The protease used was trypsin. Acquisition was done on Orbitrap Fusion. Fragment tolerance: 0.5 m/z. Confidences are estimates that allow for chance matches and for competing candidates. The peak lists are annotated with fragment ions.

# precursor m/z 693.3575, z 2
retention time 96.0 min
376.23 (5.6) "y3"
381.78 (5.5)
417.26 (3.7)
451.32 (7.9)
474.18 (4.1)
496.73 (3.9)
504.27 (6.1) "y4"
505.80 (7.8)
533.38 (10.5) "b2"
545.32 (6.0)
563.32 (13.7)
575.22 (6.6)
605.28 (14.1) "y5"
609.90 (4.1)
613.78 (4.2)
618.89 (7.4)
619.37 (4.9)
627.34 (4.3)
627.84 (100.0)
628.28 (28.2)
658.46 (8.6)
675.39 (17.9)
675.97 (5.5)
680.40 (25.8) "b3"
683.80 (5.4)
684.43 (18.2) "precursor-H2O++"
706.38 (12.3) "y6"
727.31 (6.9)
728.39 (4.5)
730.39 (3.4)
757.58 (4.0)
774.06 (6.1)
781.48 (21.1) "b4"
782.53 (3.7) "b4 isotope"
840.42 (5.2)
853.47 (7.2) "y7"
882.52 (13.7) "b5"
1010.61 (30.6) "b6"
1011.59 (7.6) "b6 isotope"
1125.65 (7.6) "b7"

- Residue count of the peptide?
  Its length is 9 residues.

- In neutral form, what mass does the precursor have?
  Neutral mass: 1384.700 Da; formula: (m/z − 1.00728) × 2.

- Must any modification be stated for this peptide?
  Yes. The peptide carries the following: a TMTpro tag on the N-terminus.

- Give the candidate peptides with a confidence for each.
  {"(+304.21)-DIFTTQDEL": 0.99}